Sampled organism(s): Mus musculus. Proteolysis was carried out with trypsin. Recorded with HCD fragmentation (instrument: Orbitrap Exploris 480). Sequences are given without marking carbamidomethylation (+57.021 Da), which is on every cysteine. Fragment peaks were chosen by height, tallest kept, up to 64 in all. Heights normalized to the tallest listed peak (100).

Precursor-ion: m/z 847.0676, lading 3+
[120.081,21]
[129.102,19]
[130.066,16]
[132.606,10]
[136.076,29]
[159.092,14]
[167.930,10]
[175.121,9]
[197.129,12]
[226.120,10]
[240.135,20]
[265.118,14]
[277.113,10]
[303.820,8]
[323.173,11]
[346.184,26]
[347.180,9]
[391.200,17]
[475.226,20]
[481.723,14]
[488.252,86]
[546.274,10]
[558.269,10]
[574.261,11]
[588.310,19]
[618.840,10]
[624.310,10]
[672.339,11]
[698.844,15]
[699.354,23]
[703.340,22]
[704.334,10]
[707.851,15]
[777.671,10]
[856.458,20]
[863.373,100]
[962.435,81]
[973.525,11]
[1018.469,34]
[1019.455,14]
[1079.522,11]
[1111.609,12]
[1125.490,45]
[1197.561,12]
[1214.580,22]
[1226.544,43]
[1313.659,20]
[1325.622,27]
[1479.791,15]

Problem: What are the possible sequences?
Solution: KEPGAFDWSPVVTYVCDLEGNR
Confidence: confident
Also possible: none

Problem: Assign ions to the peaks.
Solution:
120.081: immonium F
136.076: immonium Y
159.092: immonium W
175.121: y(1)
197.129: internal PV
226.120: internal PGA
240.135: b(2)-H2O
265.118: internal TY
346.184: y(3)
475.226: y(4)
481.723: y(8)(2+)
558.269: b(10)(2+)
588.310: y(5)
698.844: b(13)-H2O(2+)
699.354: b(13)-NH3(2+)
703.340: y(6)
704.334: y(12)-NH3(2+)
707.851: b(13)(2+)
863.373: y(7)
962.435: y(8)
1018.469: b(9)
1125.490: y(9)
1197.561: b(11)-NH3
1214.580: b(11)
1226.544: y(10)
1313.659: b(12)
1325.622: y(11)

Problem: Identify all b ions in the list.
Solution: b9, b10, b11, b12 and b13.

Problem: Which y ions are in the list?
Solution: y1, y3, y4, y5, y6, y7, y8, y9, y10 and y11.

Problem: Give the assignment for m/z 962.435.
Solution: At m/z 962.435 the ion is y(8), which denotes the last 8 residues (VCDLEGNR), charge 1+.

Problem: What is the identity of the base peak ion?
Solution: At m/z 863.373 the ion is y(7), which denotes the last 7 residues (CDLEGNR), charge 1+.